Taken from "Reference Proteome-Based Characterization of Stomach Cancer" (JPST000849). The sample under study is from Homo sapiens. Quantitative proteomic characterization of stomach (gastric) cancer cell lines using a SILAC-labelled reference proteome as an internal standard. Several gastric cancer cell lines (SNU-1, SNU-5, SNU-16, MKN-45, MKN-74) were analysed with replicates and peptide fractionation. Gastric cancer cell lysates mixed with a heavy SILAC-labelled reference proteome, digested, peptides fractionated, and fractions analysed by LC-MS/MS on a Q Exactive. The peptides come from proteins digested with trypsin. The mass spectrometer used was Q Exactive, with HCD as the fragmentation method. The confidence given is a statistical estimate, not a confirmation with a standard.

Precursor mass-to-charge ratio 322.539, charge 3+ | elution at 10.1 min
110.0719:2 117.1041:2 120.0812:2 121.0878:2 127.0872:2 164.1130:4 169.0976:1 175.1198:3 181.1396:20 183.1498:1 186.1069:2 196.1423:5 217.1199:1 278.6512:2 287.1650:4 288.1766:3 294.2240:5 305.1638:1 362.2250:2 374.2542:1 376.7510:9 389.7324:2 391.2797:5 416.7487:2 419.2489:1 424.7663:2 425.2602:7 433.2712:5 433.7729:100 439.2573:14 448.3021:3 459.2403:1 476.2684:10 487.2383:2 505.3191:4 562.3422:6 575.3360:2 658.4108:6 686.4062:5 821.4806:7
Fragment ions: 181.1396 y1; 294.2240 y2; 391.2797 y3; 196.1423 y3²⁺; 448.3021 y4; 575.3360 b6; 288.1766 b6²⁺; 164.1130 y1-NH3; 374.2542 y3-NH3; 658.4108 y7-NH3
Peptide: R[Label:13C(6)]QGGLGPIR[Label:13C(6)]
Conf.: good
Lower-ranked matches: none
Modified residues: a heavy SILAC label on R1 and a heavy SILAC label on R9
Theoretical neutral mass: 964.5969 Da
Intensity explained: 21%
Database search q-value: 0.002
From protein: Peroxiredoxin-4 (PRDX4, Q13162)
Residues: 165-173
Precursor neutral mass: 964.595 Da